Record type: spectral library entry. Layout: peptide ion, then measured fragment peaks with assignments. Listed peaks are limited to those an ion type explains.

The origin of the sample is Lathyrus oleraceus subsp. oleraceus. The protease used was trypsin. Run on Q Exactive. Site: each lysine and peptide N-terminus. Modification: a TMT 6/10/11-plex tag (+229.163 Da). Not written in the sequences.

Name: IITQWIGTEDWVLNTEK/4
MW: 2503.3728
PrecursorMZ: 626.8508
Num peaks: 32
159.077 3 int(GT)
159.092 100 imm(W)
230.170 46 whole tag
231.097 4 int(TE)
245.077 4 int(ED)
302.113 6 int(DW)
315.259 14 a1
343.254 32 b1
346.124 4 int(TED)
376.275 49 y1
428.342 4 a2
456.339 29 b2
487.308 5 y2-H2O
505.318 25 y2
539.376 15 b3-H2O
557.385 27 b3
606.366 23 y3
657.447 15 a4
667.431 15 b4-H2O
685.444 78 b4
702.398 7 y4-H2O
703.385 14 y4-NH3
720.408 22 y4
815.481 5 y5-H2O
816.471 9 y5-NH3
833.493 19 y5
843.526 5 a5
871.522 22 b5
915.541 3 y6-NH3
932.559 7 y6
984.608 4 b6
1386.755 5 b10
Reliability: high, 99%

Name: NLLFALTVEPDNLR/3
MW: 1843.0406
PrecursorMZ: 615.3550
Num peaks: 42
120.081 35 imm(F)
158.092 4 y1-NH3
173.128 13 int(TV-CO)
175.119 20 y1
183.113 3 int(TV-H2O)
185.092 2 int(PD-CO)
197.129 5 int(LT-H2O)
200.139 5 int(NL-CO)
201.123 7 int(TV)
213.087 6 int(PD)
215.139 3 int(LT)
228.134 2 int(NL)
229.118 2 int(VE)
230.077 3 int(DN)
230.170 11 whole tag
271.177 4 y2-NH3
288.203 4 y2
316.218 3 a1
327.130 15 int(PDN)
344.213 28 b1
385.219 7 y3-NH3
402.246 35 y3
429.302 16 a2
440.214 4 int(PDNL)
457.297 64 b2
500.247 5 y4-NH3
517.272 7 y4
542.386 10 a3
570.381 100 b3
597.299 11 y5-NH3
689.454 12 a4
717.449 84 b4
725.358 6 y6-H2O
743.368 17 y6
760.492 6 a5
788.486 57 b5
842.436 14 y7
901.571 6 b6
943.484 16 y8
984.607 10 b7-H2O
1002.622 3 b7
1056.572 3 y9
Reliability: high, 99%

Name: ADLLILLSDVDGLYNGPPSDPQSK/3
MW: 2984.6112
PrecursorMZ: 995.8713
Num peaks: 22
136.076 11 imm(Y)
155.081 4 int(GP)
167.081 4 int(PS-H2O)
185.092 8 int(PS)
201.123 6 int(LS)
226.118 6 int(PQ)
230.170 33 whole tag
376.275 21 y1
397.171 9 int(PPSD)
416.233 13 b2
417.164 4 int(SDVD)
463.308 16 y2
529.316 9 b3
642.401 45 b4
671.392 67 y4-NH3
688.418 100 y4
755.486 51 b5
868.569 52 b6
981.655 29 b7
987.531 12 y7
1084.582 50 y8
1183.707 8 b9
Reliability: fairly high, 90%

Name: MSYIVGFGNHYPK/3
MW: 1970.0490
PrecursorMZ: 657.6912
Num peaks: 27
110.072 64 imm(H)
120.081 21 imm(F)
136.076 15 imm(Y)
177.102 6 int(GF-CO)
205.097 3 int(GF)
230.170 85 whole tag
273.135 8 int(HY-CO)
301.130 5 int(HY)
309.131 3 int(GNH)
333.216 5 a1
361.211 9 b1
376.276 41 y1
448.243 19 b2
473.329 100 y2
583.310 14 a3
593.293 3 b3-H2O
611.306 52 b3
636.390 12 y3
696.396 10 a4
724.390 48 b4
795.461 4 a5
823.458 20 b5
880.481 28 b6
999.554 3 a7
1027.554 4 b7
1084.567 7 b8
1198.614 9 b9
Reliability: high, 99%

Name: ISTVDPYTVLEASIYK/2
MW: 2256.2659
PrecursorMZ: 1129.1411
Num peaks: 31
136.076 5 imm(Y)
201.124 3 int(TV)
230.170 90 whole tag
233.128 5 int(PY-CO)
243.134 4 int(LE)
261.123 7 int(PY)
315.259 27 a1
343.254 36 b1
344.161 13 int(PYT-H2O)
362.171 9 int(PYT)
376.276 32 y1
430.285 17 b2
461.238 4 int(PYTV)
503.340 9 a3
513.324 8 b3-H2O
531.334 28 b3
539.339 28 y2
602.408 6 a4
612.393 4 b4-H2O
630.403 11 b4
652.422 6 y3
727.418 4 b5-H2O
739.458 12 y4
745.430 100 b5
810.492 11 y5
939.534 8 y6
1005.543 4 b7
1052.623 8 y7
1088.585 11 b8-H2O
1106.600 4 b8
1151.688 4 y8
Reliability: high, 99%